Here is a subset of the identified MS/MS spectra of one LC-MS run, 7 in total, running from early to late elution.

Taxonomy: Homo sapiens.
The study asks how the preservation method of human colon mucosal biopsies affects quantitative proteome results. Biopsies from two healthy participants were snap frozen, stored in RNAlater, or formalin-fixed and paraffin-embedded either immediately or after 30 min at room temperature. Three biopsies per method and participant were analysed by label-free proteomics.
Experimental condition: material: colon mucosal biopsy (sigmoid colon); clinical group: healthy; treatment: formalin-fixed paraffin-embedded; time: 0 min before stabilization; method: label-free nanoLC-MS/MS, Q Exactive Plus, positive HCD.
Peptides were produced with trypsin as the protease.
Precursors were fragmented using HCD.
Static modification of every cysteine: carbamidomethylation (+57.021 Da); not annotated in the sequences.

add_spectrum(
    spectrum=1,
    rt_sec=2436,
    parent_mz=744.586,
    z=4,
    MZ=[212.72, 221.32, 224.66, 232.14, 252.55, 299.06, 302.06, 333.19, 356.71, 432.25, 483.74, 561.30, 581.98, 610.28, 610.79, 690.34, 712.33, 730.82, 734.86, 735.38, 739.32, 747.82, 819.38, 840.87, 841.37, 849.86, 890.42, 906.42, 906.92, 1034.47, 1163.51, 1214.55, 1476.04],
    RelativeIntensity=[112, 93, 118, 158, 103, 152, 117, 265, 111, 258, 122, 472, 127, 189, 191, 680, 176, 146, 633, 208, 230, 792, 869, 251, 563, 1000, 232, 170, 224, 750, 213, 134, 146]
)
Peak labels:
m/z 232.14: y2
m/z 333.19: y3
m/z 432.25: y4
m/z 561.30: y5
m/z 690.34: y6
m/z 819.38: y7
m/z 890.42: y8
m/z 1034.47: y10
m/z 1163.51: y11
m/z 747.82: b15^2
m/z 849.86: b17^2
m/z 906.42: b18^2
m/z 739.32: b15-NH3^2
m/z 840.87: b17-H2O^2
m/z 841.37: b17-NH3^2
m/z 906.92: b18^2 iso1
Candidates, best first:
* EKEEAAAGEHAGGQEFGLEGSAEEEVTGR via the M+1 peak, 90%
Cleavages seen: 11 of 28; Source protein: Apolipoprotein B receptor (APOBR, Q0VD83); Protein's organism: Homo sapiens; Order taken from the database: E1-E15, F16-G17, G20-S21, G28-R29

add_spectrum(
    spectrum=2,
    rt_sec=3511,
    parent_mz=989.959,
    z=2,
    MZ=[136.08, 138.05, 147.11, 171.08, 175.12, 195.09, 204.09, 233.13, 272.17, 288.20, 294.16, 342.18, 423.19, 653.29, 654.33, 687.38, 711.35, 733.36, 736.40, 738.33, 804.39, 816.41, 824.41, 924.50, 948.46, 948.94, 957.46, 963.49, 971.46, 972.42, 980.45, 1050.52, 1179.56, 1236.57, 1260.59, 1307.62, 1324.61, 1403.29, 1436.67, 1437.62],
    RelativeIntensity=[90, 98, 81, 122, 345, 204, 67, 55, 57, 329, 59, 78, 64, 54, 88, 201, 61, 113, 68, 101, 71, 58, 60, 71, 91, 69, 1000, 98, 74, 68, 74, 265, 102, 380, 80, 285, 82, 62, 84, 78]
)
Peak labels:
m/z 175.12: y1
m/z 288.20: y2
m/z 687.38: y6
m/z 816.41: y7
m/z 963.49: y8
m/z 1050.52: y9
m/z 1179.56: y10
m/z 1236.57: y11
m/z 1307.62: y12
m/z 1436.67: y13
m/z 653.29: b7-H2O
m/z 980.45: precursor-H2O^2
m/z 342.18: int. VGGQ
Candidates, best first:
* EAVGGQEAGESFEGQVDLR via the M+1 peak, 90%
Cleavages seen: 10 of 18; Source protein: Apolipoprotein B receptor (APOBR, Q0VD83); Protein's organism: Homo sapiens; Order taken from the database: E1-Q6, G14-D17

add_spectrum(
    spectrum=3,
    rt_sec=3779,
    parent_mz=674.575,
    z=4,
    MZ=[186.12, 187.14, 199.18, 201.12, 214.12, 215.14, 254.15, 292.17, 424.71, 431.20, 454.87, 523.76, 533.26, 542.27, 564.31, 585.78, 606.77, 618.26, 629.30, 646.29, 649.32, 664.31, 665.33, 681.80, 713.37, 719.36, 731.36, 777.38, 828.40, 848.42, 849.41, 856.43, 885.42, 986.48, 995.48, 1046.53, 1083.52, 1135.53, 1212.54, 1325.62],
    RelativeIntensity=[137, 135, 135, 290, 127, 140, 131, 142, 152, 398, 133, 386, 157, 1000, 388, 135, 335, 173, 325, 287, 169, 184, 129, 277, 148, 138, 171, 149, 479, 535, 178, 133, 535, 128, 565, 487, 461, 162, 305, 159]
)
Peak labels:
m/z 618.26: y5
m/z 731.36: y6
m/z 828.40: y7
m/z 885.42: y8
m/z 986.48: y9
m/z 1083.52: y10
m/z 542.27: y10^2
m/z 585.78: y11^2
m/z 629.30: y12^2
m/z 719.36: b5
m/z 848.42: b6
m/z 424.71: b6^2
m/z 995.48: b7
m/z 1212.54: b9
m/z 606.77: b9^2
m/z 1325.62: b10
m/z 533.26: y10-H2O^2
m/z 201.12: int. LS
Candidates, best first:
* [Acetyl]-KYQKEEFCGLLSSPTGPLSSCHK, 98%
Cleavages seen: 13 of 22; Source protein: IgGFc-binding protein (FCGBP, Q9Y6R7); Protein's organism: Homo sapiens; Order taken from the database: K1-E5, C8-G9, S19-K23

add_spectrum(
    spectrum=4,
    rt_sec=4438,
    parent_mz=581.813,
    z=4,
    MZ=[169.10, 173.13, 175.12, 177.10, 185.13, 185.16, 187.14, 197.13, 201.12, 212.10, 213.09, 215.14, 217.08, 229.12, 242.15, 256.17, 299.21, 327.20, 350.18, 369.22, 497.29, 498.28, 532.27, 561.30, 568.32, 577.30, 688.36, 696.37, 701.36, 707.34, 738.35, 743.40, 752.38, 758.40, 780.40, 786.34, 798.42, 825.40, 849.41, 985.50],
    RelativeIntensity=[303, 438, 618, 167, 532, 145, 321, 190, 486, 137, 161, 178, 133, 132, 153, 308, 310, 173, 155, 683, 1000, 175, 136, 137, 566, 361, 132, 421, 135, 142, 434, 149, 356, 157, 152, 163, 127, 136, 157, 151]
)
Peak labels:
m/z 175.12: y1
m/z 369.22: y3
m/z 497.29: y5
m/z 568.32: y6
m/z 696.37: y7
m/z 985.50: y10
m/z 577.30: y12^2
m/z 185.13: b2
m/z 256.17: b3
m/z 327.20: b4
m/z 780.40: y8-NH3
m/z 299.21: a4
m/z 169.10: int. PA
m/z 173.13: int. IS-CO
m/z 201.12: int. IS
m/z 217.08: int. SE
m/z 229.12: int. EV
Candidates, best first:
* LAAAISEVVSQTPASTTQAGAPPR via the M+1 peak, 90%
Cleavages seen: 10 of 23; Source protein: Calpastatin (CAST, P20810); Protein's organism: Homo sapiens; Order taken from the database: L1-A2, I5-T12, P13-A14, S15-T17, G20-A21

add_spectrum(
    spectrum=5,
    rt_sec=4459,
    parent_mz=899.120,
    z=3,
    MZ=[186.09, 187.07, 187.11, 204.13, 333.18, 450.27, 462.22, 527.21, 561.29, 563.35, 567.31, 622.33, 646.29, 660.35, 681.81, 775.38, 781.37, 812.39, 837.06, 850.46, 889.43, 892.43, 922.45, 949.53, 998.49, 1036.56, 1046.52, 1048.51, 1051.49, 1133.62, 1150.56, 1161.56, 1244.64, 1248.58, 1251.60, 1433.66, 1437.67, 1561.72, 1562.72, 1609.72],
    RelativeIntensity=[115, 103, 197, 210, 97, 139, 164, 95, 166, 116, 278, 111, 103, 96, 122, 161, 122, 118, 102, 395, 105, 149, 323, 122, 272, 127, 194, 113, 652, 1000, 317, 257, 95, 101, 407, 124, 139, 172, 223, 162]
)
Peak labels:
m/z 204.13: y2
m/z 450.27: y4
m/z 563.35: y5
m/z 850.46: y8
m/z 949.53: y9
m/z 1036.56: y10
m/z 1133.62: y11
m/z 567.31: y11^2
m/z 812.39: b8
m/z 998.49: b10
m/z 1161.56: b11
m/z 1248.58: b12
m/z 1433.66: b14
m/z 1561.72: b15
m/z 781.37: b15^2
m/z 187.11: y2-NH3
m/z 1244.64: y12-NH3
m/z 622.33: y12-H2O^2
m/z 186.09: int. GQ
m/z 1562.72: b15 iso1
Candidates, best first:
* KYGGPPPDSVYSGQQPSVGTEIFVGK via the M+1 peak, 90%
Cleavages seen: 12 of 25; Source protein: Heterogeneous nuclear ribonucleoprotein Q (SYNCRIP, O60506); Protein's organism: Homo sapiens; Order taken from the database: K1-D8, S9-V10, G13-Q14, G19-E21, F23-V24, G25-K26

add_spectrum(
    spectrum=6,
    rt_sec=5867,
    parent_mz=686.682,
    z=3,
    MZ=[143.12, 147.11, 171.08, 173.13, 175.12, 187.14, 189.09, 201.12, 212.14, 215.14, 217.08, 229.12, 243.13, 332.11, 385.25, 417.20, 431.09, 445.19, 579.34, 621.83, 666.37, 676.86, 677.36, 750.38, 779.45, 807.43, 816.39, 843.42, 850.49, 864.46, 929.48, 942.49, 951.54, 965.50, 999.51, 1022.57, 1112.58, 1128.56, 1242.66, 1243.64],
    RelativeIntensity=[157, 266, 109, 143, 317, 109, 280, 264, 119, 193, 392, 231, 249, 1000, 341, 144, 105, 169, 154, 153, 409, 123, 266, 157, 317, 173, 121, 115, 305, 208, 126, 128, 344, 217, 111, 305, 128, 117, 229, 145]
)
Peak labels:
m/z 175.12: y1
m/z 385.25: y3
m/z 579.34: y5
m/z 666.37: y6
m/z 779.45: y7
m/z 850.49: y8
m/z 951.54: y9
m/z 1022.57: y10
m/z 1242.66: y12
m/z 621.83: y12^2
m/z 750.38: y14^2
m/z 217.08: b2
m/z 332.11: b3
m/z 445.19: b4
m/z 676.86: y13-H2O^2
m/z 189.09: a2
m/z 417.20: a4
m/z 173.13: int. LS-CO
m/z 201.12: int. LS
m/z 215.14: int. LE-CO
m/z 229.12: int. DL
m/z 243.13: int. LE
m/z 677.36: y13-H2O^2 iso1
Candidates, best first:
* SEDLLEQGYATALSGHPLR via the M+1 peak, 90%
Cleavages seen: 13 of 18; Source protein: Stabilin-1 (STAB1, Q9NY15); Protein's organism: Homo sapiens; Order taken from the database: S1-E2, E6-Q7, G8-Y9, G15-H16, P17-L18

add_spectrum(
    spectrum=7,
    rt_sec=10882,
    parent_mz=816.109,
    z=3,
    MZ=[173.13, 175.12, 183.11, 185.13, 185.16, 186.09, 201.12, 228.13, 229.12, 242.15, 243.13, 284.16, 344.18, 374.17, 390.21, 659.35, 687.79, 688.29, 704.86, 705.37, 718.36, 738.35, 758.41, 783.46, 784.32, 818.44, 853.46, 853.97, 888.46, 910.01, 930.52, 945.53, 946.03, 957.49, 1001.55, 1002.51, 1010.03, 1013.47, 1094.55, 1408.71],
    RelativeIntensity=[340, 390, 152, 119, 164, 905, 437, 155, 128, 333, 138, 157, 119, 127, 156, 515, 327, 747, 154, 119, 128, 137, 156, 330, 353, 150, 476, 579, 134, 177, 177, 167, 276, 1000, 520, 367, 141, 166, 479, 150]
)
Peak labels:
m/z 175.12: y1
m/z 390.21: y3
m/z 957.49: y8
m/z 1094.55: y9
m/z 1408.71: y12
m/z 704.86: y12^2
m/z 853.46: y15^2
m/z 910.01: y16^2
m/z 945.53: y17^2
m/z 1010.03: y18^2
m/z 186.09: b2
m/z 173.13: int. SL-CO
m/z 183.11: int. SL-H2O
m/z 185.13: int. AI
m/z 201.12: int. SL
m/z 228.13: int. IN
m/z 229.12: int. LD
m/z 242.15: int. QI
m/z 243.13: int. EL
m/z 946.03: y17^2 iso1
Candidates, best first:
* GQIQEAIALINSLHPELLDTNR via the M+1 peak, 90%
Cleavages seen: 10 of 21; Source protein: Glucose-induced degradation protein 8 homolog (GID8, Q9NWU2); Protein's organism: Homo sapiens; Order taken from the database: G1-Q2, I3-Q4, A8-I10, N11-L13, P15-D19, T20-N21